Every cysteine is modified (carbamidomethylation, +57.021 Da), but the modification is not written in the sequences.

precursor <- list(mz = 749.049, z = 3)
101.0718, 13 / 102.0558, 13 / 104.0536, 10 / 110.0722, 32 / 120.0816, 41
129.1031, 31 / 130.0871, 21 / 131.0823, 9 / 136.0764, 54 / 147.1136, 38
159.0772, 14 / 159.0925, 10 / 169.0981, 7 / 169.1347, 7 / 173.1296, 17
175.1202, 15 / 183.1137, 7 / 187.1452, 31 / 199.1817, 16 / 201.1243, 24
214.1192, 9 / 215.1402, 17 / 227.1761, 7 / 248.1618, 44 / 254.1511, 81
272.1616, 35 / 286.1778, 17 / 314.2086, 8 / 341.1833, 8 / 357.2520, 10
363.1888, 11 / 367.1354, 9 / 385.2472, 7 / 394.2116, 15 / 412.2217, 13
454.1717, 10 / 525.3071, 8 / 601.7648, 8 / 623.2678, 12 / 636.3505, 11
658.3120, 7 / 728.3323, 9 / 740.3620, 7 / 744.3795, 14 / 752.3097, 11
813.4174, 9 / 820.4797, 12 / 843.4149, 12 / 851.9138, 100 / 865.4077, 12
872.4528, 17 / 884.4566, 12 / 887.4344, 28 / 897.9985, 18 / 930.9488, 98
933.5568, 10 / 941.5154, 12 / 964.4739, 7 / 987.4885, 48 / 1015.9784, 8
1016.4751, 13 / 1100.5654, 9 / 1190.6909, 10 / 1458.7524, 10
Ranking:
1) ASLLSAPPCRDIVIEMEDTK	99%
Mods: only the fixed ones
Calculated mass: 2244.1130 Da
Source protein: Myoferlin (MYOF, Q9NZM1)
Species: Homo sapiens
Neutral mass: 2244.125 Da
Fragment ions: 102.0558: immonium E; 104.0536: immonium M; 129.1031: y1-H2O; 130.0871: y1-NH3; 131.0823: a2; 147.1136: y1; 159.0772: b2; 169.0981: int. AP; 173.1296: int. SL-CO; 183.1137: int. SL-H2O; 199.1817: int. LL-CO; 201.1243: int. SL; 227.1761: int. LL; 248.1618: y2; 254.1511: b3-H2O; 272.1616: b3; 314.2086: int. SLL; 357.2520: a4; 363.1888: y3; 385.2472: b4; 525.3071: b6-H2O; 623.2678: y5; 752.3097: y6; 851.9138: y14++; 865.4077: y7; 887.4344: y15++; 930.9488: y16++; 964.4739: y8; 987.4885: y17++

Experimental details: Sample organism: Homo sapiens. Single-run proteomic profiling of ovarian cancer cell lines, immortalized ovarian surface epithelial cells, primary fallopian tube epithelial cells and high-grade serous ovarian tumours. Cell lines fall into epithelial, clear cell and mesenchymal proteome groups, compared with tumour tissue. The sample: material: cell line; clinical group: cervical cancer; strain: ME180C13. The digesting enzyme was trypsin. The method of fragmentation was HCD.